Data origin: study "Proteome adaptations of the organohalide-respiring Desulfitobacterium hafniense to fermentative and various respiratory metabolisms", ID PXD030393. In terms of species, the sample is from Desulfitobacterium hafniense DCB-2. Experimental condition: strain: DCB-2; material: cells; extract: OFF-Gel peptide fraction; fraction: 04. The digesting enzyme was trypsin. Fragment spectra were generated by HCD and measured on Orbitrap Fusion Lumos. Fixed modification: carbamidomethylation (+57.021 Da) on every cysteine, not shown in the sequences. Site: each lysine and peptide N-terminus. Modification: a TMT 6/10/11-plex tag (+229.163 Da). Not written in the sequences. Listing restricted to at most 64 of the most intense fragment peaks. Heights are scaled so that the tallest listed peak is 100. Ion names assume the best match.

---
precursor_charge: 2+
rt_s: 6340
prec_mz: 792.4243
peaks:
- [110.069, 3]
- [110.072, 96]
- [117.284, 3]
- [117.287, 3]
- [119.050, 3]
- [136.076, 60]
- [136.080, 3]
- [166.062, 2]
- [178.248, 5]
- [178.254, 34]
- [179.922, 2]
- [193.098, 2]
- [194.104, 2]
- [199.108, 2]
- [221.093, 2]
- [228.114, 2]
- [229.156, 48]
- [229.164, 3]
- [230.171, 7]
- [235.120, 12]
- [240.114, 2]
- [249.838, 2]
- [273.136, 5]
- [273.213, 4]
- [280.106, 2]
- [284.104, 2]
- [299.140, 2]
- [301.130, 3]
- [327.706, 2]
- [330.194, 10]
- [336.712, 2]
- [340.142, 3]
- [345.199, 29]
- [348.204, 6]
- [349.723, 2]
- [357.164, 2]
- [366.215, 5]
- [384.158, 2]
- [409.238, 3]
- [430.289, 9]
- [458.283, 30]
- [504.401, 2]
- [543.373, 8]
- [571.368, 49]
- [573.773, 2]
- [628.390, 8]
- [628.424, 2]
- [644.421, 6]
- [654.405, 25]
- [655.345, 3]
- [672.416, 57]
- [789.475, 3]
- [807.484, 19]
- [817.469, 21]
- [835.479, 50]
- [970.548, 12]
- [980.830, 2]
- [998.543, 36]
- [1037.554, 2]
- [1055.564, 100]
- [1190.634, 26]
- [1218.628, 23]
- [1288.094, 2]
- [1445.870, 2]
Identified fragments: 110.072 imm. H, 136.076 imm. Y, 193.098 internal-YG-CO, 221.093 internal-YG, 229.156 y2, 230.171 intact tag, 235.120 internal-HP, 273.136 internal-YH-CO, 301.130 internal-YH, 345.199 b1, 348.204 y3-H2O, 366.215 y3, 384.158 internal-YYG, 430.289 a2, 458.283 b2, 543.373 a3, 571.368 b3, 644.421 a4, 654.405 b4-H2O, 672.416 b4, 807.484 a5, 817.469 b5-H2O, 835.479 b5, 970.548 a6, 998.543 b6, 1037.554 b7-H2O, 1055.564 b7, 1190.634 a8, 1218.628 b8
First choice: DLLTYYGYHPL [almost certain, 99%]
Mods: only the fixed ones | Elemental formula: C74[13C]4H111N14[15N]O20 | Theoretical neutral mass: 1582.8234 Da | Precursor mass error: +6.7 ppm | Intensity explained: 85% | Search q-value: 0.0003 | From protein: Ferredoxin (Dhaf_2795, B8FXA0) | Residues: 116-126 | Protein's organism: Desulfitobacterium hafniense